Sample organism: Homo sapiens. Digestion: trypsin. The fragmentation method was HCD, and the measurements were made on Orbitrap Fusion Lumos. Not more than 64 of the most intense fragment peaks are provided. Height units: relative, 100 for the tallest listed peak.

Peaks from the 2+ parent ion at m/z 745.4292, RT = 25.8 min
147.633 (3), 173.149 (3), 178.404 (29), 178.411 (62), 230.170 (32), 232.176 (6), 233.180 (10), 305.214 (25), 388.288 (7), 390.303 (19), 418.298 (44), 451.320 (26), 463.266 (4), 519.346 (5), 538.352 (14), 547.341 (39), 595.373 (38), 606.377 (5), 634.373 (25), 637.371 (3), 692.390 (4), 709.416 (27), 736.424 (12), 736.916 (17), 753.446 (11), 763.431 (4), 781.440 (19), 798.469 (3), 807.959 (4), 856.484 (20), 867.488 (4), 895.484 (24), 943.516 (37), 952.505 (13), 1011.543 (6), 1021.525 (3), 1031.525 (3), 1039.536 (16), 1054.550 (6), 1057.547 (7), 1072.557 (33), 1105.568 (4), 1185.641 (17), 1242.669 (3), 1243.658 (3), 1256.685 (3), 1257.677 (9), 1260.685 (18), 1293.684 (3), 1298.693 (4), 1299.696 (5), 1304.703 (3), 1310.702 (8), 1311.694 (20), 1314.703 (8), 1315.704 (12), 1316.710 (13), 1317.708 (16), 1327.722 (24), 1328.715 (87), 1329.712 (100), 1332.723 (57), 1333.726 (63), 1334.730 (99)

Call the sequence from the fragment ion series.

In neutral form, the 2+ precursor at m/z 745.4292 has a mass of 1488.844 Da.

y-ion series, C-terminus onward, starting at 19.018 (water plus a proton):
y1 451.320: +432.302 = K(+304.21)
y2 538.352: +87.032 = S
y3 595.373: +57.021 = G
y4 709.416: +114.043 = N
y5 856.484: +147.068 = F
y6 943.516: +87.032 = S
y7 1072.557: +129.041 = E
From the last y ion up to MH+: 417.29 = L/I with the terminal +304.21

b ladder from the N-terminus, baseline proton = 1.007:
b1 418.298: +417.291 = L/I with the terminal +304.21
b2 547.341: +129.043 = E
b3 634.373: +87.032 = S
b4 781.440: +147.067 = F
b5 895.484: +114.044 = N
b6 952.505: +57.021 = G
b7 1039.536: +87.031 = S
Between the last b ion and the whole peptide (MH+ - H2O): 432.30 = K(+304.21)

[TMTpro]-LESFNGSK[TMTpro] is the matched peptide, and its calculated mass is 1488.843 Da. The masses do not tell L from I, so that choice is not read from the ladders.

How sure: 99%
Assignments: [(305.214, "tag ion"), (390.303, "a1"), (418.298, "b1"), (451.320, "y1"), (519.346, "a2"), (538.352, "y2"), (547.341, "b2"), (595.373, "y3"), (606.377, "a3"), (634.373, "b3"), (692.390, "y4-17"), (709.416, "y4"), (736.424, "precursor-18^2+"), (736.916, "precursor-17^2+"), (753.446, "a4"), (763.431, "b4-18"), (781.440, "b4"), (856.484, "y5"), (867.488, "a5"), (895.484, "b5"), (943.516, "y6"), (952.505, "b6"), (1011.543, "a7"), (1021.525, "b7-18"), (1039.536, "b7"), (1054.550, "y7-18"), (1072.557, "y7")]